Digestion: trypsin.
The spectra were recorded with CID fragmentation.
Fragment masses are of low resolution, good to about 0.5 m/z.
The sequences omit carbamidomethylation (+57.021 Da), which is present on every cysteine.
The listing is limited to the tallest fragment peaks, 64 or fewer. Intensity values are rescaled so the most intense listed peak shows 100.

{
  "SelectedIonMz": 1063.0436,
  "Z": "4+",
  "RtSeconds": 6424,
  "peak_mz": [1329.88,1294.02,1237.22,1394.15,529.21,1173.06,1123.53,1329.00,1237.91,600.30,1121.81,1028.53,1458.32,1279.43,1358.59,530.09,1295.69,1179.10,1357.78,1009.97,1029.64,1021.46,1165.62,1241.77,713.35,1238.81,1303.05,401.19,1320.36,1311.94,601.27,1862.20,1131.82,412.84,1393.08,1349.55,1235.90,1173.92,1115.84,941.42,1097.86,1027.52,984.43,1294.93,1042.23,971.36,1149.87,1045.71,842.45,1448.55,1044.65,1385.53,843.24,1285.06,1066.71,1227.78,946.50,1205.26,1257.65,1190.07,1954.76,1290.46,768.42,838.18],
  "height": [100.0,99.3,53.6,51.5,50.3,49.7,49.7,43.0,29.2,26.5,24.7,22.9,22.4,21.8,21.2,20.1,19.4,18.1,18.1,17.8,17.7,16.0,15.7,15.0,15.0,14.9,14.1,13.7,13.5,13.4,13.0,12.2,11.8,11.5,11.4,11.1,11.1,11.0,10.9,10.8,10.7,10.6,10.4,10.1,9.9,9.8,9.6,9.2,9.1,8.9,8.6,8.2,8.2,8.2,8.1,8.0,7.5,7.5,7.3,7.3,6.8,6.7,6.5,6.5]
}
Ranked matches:
* AAIRDPDPVVFLENELLYGESFPVSDEVLDSSFALPIGK (low, 60%)
Precursor neutral mass: 4248.145 Da
What each peak is:
m/z 1097.86: y21(2+)
m/z 1179.10: y22(2+) +Y
m/z 1235.90: y23(2+) +L
m/z 1028.53: b18(2+)
m/z 1121.81: b20(2+) +GE
m/z 1357.78: y13-18
m/z 1862.20: y34(2+) or b34(2+)